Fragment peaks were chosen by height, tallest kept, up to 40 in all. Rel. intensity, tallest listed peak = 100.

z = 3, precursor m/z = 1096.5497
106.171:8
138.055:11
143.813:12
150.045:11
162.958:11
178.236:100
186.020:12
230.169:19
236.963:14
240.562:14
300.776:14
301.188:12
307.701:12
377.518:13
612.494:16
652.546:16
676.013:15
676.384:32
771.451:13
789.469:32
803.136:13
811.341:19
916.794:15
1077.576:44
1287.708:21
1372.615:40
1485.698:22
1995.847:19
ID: (+229.16)-GFLEISNSPLSEEAVLGFEYGMSIESPR
Confidence in the match: 60%
Assigned peaks:
m/z 1372.62: y12
m/z 1485.70: y13
m/z 676.38: b4
m/z 789.47: b5
m/z 1077.58: b8
m/z 1287.71: b10
m/z 771.45: b5-H2O
m/z 230.17: whole tag

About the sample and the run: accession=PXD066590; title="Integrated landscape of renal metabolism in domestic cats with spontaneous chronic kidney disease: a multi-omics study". Taxon: Felis catus. Protease: trypsin. Acquired on Orbitrap Fusion Lumos.